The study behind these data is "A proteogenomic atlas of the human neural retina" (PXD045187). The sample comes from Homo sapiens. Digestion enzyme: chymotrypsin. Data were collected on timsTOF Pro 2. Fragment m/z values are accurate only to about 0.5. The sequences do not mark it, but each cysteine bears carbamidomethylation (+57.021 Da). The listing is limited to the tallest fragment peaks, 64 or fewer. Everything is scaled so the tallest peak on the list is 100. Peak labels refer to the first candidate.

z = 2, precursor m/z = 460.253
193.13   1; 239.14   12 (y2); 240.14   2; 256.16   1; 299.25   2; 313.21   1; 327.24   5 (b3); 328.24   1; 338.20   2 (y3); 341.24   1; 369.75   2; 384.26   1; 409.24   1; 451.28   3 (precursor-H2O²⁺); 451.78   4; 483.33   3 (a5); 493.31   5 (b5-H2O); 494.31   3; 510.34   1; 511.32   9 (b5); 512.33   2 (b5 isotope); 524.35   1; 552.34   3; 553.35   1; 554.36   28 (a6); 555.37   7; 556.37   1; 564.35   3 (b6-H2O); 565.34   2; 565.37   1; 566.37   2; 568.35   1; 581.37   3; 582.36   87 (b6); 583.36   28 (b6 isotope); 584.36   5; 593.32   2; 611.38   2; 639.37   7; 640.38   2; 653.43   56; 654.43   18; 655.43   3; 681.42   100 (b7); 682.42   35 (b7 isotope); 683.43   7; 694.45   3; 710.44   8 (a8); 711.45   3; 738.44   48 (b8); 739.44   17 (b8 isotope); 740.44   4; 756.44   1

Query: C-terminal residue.
Residue: tyrosine (Y).

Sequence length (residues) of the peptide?
Length: 9 residues.

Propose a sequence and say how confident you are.
* GRIPSAVGY: confident, 99%

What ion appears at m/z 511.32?
The peak at m/z 511.32 belongs to b5, i.e. the first 5 residues (GRIPS), charge 1+.